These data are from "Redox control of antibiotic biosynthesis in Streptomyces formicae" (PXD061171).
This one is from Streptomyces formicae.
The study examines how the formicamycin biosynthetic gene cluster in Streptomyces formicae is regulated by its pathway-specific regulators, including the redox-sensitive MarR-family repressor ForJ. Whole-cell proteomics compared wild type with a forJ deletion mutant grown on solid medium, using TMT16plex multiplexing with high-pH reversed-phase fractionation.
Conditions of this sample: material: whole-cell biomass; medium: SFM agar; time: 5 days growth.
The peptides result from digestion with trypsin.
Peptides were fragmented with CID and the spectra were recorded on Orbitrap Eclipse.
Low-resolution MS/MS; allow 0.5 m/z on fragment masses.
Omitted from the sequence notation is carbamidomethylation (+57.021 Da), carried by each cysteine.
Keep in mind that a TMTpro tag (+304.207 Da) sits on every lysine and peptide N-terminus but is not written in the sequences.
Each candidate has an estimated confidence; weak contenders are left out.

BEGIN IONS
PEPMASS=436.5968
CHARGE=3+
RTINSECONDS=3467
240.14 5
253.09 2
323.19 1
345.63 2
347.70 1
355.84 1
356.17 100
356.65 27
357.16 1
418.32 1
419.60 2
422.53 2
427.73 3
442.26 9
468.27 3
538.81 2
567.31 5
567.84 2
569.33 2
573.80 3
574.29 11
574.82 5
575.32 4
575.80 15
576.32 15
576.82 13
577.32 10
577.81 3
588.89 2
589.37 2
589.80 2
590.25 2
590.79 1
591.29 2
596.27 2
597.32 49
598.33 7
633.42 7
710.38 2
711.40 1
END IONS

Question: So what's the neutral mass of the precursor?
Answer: It is 1306.769 Da, since (m/z − 1.00728) × 3 gives that value.

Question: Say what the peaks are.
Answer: 356.17: y_6^2+; 442.26: y_4; 468.27: b_1; 567.31: b_7^2+; 569.33: a_2; 597.32: b_2

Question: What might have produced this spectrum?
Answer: YELRPLGR
Reliability: near certain, 99%